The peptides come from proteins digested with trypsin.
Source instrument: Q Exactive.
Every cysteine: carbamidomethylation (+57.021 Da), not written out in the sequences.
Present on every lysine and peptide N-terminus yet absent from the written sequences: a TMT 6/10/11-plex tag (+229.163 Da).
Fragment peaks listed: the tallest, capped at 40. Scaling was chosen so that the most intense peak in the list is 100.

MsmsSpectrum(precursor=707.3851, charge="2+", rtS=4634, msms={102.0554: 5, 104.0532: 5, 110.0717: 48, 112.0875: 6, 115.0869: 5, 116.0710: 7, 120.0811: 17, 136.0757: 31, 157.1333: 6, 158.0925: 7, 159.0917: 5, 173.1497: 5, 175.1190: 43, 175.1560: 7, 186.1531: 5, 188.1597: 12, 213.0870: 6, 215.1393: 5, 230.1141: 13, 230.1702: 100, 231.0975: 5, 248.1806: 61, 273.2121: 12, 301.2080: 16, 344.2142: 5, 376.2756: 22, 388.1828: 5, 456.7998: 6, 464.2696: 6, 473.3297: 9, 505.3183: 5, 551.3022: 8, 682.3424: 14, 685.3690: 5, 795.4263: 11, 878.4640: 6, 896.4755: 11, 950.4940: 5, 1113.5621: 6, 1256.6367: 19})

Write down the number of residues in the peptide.
Residues: 10.

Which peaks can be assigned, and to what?
y1 = 175.1190, y8 = 950.4940, y9 = 1113.5621, b1 = 301.2080, b2 = 464.2696, b3 = 551.3022, b4 = 682.3424, b5 = 795.4263, b6 = 896.4755, y1-NH3 = 158.0925, y3-NH3 = 388.1828, b6-H2O = 878.4640, a1 = 273.2121, imm(E) = 102.0554, imm(M) = 104.0532, imm(R-NH3) = 112.0875, imm(Y) = 136.0757, cleaved tag = 230.1702

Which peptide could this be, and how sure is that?
AYSMLTITER
Confidence: high, 99%